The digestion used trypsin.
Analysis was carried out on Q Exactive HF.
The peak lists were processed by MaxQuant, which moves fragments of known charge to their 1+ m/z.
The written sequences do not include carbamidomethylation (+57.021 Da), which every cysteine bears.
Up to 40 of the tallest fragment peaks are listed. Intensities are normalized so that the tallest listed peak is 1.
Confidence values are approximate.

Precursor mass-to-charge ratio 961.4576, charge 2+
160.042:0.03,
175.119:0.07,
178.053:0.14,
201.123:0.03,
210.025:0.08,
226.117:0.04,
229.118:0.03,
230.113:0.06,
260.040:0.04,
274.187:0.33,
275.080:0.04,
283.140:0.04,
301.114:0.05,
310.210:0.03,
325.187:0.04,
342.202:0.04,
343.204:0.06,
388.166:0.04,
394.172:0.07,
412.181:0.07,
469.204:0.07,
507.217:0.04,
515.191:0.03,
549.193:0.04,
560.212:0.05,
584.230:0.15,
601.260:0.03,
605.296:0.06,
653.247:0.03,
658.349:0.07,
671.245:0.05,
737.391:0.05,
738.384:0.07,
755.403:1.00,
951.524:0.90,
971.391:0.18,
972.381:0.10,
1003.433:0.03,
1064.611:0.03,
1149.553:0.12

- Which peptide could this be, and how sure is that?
    [Gln->pyro-Glu]-QATQGDCNIPVPPATDVR (confidence 0.99)

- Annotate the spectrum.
  y1 = 175.119, int(TQ) = 230.113, y2 = 274.187, int(CN) = 275.080, int(QGD) = 301.114, int(IPV) = 310.210, int(NIP) = 325.187, int(CNI) = 388.166, b4-H2O = 394.172, b4 = 412.181, b5 = 469.204, b6 = 584.230, y6 = 658.349, y7-H2O = 737.391, y7-NH3 = 738.384, y7 = 755.403, y9 = 951.524, b9 = 971.391, y10 = 1064.611